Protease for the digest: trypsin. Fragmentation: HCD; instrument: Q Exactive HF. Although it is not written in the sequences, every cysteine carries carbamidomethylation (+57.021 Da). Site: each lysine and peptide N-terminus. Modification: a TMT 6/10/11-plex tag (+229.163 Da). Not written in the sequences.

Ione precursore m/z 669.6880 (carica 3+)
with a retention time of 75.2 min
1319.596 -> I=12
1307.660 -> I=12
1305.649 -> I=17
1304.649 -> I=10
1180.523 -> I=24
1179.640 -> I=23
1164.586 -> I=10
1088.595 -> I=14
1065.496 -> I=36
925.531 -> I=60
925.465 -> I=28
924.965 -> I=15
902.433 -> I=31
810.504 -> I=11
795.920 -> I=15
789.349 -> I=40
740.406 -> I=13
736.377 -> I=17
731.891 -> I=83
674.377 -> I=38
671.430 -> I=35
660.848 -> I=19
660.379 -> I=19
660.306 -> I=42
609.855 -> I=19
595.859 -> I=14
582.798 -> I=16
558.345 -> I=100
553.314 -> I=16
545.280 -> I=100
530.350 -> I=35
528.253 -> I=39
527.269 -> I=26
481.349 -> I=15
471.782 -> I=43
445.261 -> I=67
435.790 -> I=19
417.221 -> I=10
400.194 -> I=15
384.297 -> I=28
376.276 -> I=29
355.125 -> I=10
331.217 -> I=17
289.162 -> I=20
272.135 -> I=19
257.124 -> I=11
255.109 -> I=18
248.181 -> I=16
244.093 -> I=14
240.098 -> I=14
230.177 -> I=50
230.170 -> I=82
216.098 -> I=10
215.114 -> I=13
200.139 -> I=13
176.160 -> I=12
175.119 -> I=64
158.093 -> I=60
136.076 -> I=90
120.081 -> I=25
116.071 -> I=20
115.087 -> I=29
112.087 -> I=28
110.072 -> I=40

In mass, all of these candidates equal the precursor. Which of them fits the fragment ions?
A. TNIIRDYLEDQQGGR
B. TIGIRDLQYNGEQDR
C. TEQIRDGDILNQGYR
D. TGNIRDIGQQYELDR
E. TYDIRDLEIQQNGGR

Candidate A. Count the b and y ions that match: 19 for A, 2 for B, 2 for C, 2 for D and 3 for E.

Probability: 99%
Peak assignments: 545.280 [y5], 558.345 [b3], 136.076 [Y immonium], 731.891 [b10 2+], 230.170 [cleaved tag], 445.261 [b2], 175.119 [y1], 925.531 [b6-NH3], 158.093 [y1-NH3], 471.782 [b6 2+], 660.306 [y6], 789.349 [y7], 528.253 [y5-NH3], 674.377 [b9 2+], 1065.496 [y9], 530.350 [a3], 671.430 [b4], 902.433 [y8], 112.087 [R-NH3 immonium], 1180.523 [y10], 289.162 [y3], 609.855 [b8 2+], 272.135 [y3-NH3], 331.217 [b1], 553.314 [b7 2+], 795.920 [b11 2+], 400.194 [y4-NH3], 1088.595 [b7-NH3], 244.093 [int. DQ], 215.114 [y2-NH3], 1319.596 [y11-NH3], 810.504 [b5-NH3], 257.124 [int. QQ], 216.098 [int. DQ-CO], 417.221 [y4]